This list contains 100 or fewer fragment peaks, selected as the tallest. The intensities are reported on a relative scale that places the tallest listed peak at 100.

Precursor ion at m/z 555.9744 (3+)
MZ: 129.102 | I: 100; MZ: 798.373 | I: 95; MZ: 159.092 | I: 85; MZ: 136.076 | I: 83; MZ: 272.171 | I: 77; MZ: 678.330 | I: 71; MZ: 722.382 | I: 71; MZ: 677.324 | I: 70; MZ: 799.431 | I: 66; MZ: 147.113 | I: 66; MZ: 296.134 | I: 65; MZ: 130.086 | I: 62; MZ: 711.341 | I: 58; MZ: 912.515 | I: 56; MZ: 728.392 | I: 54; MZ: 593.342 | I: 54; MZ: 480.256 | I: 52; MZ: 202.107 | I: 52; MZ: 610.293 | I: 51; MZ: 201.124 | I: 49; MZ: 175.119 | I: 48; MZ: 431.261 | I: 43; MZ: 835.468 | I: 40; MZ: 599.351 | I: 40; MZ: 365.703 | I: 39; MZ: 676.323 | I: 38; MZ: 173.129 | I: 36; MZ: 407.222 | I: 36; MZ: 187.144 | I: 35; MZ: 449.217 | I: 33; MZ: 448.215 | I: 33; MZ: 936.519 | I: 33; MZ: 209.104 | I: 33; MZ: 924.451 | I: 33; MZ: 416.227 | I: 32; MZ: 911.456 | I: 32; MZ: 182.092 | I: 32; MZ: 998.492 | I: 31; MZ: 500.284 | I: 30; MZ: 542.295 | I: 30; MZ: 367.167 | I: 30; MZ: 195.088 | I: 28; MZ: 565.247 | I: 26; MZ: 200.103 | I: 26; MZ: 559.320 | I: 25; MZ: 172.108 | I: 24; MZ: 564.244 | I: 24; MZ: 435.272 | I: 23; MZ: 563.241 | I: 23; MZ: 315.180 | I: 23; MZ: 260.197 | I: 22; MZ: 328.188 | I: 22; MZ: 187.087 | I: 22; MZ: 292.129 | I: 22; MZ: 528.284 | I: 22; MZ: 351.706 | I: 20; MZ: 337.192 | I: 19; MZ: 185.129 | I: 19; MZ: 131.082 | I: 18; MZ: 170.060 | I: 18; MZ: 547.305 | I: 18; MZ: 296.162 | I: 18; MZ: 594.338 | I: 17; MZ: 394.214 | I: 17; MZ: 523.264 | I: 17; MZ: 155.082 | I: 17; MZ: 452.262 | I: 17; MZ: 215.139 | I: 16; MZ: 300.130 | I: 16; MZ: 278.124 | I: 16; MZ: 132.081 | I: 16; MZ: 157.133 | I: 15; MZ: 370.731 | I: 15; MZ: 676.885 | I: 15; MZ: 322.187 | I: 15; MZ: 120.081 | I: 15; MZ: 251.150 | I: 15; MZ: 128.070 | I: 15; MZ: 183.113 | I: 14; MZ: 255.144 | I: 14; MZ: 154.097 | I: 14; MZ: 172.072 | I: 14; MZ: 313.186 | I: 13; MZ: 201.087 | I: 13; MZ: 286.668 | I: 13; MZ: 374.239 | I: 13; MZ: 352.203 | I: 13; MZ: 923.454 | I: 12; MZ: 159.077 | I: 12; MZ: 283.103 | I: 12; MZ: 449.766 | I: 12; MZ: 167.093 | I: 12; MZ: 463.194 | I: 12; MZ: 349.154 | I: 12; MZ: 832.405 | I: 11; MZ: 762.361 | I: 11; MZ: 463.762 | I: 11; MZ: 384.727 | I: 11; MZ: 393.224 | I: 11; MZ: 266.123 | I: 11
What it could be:
#1 TGHALLHTLYQGNLK (secure, 99%)
Mods: none | Calculated monoisotopic mass: 1664.8998 Da | Share of listed intensity explained: 34% | Cleavages seen: 12 of 14 | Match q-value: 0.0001 | Observed mass: 1664.901 Da
Fragment matches: 129.102: y1-H2O; 130.086: y1-NH3; 131.082: a2; 136.076: imm Y; 147.113: y1; 159.077: b2; 260.197: y2; 266.123: internal-GHA; 278.124: b3-H2O; 296.134: b3; 300.130: internal-QGN; 322.187: internal-HAL; 365.703: b7 2+; 374.239: y3; 407.222: b8-H2O 2+; 416.227: b8 2+; 431.261: y4; 435.272: internal-HALL; 452.262: a5; 463.194: internal-YQGN; 463.762: b9-H2O 2+; 480.256: b5; 528.284: y9-H2O 2+; 542.295: y5-NH3; 559.320: y5; 593.342: b6; 676.885: y12-H2O 2+; 722.382: y6; 835.468: y7; 936.519: y8

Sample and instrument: Proteins were proteolysed with trypsin. MS2 spectra: HCD, acquired on Q Exactive.